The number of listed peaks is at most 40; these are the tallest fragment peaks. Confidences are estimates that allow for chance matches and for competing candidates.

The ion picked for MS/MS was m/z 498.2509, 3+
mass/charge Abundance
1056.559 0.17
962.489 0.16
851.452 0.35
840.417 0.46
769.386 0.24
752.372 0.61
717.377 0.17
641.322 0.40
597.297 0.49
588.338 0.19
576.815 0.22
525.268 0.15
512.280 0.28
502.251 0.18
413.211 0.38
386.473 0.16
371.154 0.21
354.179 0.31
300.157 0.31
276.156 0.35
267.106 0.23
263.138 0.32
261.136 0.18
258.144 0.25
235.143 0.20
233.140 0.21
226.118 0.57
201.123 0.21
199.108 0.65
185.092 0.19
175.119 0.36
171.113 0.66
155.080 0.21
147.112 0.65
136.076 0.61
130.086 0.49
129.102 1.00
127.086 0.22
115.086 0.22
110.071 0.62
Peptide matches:
#1 (+26.02)-TATPQQAQEVHEK	fairly confident
Mods: an acetaldehyde adduct on the N-terminus; Theoretical neutral mass: 1491.7318 Da; Precursor mass error: -0.6 ppm; Explained intensity: 61%; Neutral mass: 1491.731 Da; Residues whose order the peaks leave open: T1-A2, P4-Q5
Ion assignments:
- imm H, 110.071
- y1-H2O, 129.102
- y1-NH3, 130.086
- y1, 147.112
- a2, 171.113
- b2, 199.108
- internal PQ, 226.118
- y2-H2O, 258.144
- internal HE, 267.106
- y2, 276.156
- b3, 300.157
- internal PQQ, 354.179
- y3, 413.211
- y4, 512.280
- b5, 525.268
- y10²⁺, 597.297
- y5, 641.322
- y6, 769.386
- y7, 840.417

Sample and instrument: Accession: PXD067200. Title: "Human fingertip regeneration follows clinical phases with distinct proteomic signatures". The biological source of the sample is Homo sapiens. Experimental condition: material: wound fluid; clinical group: fingertip amputation wound; treatment: silicone finger cap. Peptides were produced with trypsin as the protease. The instrument was Q Exactive HF.